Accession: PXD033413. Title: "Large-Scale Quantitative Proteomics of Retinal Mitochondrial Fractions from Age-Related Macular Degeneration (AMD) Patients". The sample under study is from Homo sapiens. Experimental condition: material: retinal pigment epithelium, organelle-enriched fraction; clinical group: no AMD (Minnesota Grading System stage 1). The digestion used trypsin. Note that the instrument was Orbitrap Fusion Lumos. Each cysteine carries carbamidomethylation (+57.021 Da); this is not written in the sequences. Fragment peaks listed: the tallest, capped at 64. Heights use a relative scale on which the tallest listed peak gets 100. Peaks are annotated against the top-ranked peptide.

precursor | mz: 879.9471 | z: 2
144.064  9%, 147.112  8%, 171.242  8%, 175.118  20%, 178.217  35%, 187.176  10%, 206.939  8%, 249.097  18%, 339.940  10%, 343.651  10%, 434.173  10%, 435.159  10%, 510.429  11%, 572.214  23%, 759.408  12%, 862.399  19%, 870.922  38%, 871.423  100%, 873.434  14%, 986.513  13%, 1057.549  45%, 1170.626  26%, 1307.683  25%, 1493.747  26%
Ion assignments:
175.118 y1
759.408 y6
873.434 y7
986.513 y8
1057.549 y9
1170.626 y10
1307.683 y11
1493.747 y13
249.097 b2-NH3
434.173 b4-H2O
435.159 b4-NH3
572.214 b5-NH3
870.922 parent-H2O^2+
871.423 parent-NH3^2+
Hits:
- QHADHLALNEEIVNR | 0.99
PTMs: none
Elemental formula: C74H119N25O25
Mass error: -0.7 ppm
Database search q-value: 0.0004
Measured neutral mass: 1757.880 Da